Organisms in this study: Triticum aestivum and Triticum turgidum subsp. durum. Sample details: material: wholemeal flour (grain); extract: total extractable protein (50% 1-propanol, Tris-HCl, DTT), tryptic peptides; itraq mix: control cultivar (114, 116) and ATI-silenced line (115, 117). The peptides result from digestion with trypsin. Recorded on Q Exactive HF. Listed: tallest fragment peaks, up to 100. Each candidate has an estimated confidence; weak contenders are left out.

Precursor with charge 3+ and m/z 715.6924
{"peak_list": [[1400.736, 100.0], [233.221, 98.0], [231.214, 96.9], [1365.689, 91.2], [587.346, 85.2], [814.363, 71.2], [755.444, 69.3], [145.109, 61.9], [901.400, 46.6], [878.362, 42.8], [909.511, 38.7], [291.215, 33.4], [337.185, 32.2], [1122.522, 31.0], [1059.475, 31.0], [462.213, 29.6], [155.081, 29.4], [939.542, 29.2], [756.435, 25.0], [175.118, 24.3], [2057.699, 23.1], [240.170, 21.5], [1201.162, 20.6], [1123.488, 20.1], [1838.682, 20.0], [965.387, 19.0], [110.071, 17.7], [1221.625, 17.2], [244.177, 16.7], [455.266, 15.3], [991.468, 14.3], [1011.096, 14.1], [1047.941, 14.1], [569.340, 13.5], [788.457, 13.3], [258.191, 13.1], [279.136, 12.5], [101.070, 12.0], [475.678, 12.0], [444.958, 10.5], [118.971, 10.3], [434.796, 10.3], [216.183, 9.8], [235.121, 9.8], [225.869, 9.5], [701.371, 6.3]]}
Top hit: (itraq4)-LLSEPAPGISASPSEENM(ox)R
ID confidence: 0.90
Lower-ranked matches: none
Mods: an iTRAQ 4-plex tag on the N-terminus and oxidation on M18 | Elemental formula: C87[13C]3H149N24[15N]O33S | Calculated mass: 2144.0541 Da | Precursor error: +0.6 ppm | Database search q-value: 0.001 | Observed mass: 2144.055 Da | Residues whose order the peaks leave open: L2-E4, P5-A6, P7-G8, S10-A11, P13-M18
Peak assignments: intact tag 145.109; y(1) 175.118; b(1) 258.191; b(4)-H2O 569.340; b(4) 587.346; b(6) 755.444; y(7)-CH4SO 814.363; y(7) 878.362; y(8)-CH4SO 901.400; b(8) 909.511; y(8) 965.387; y(10) 1123.488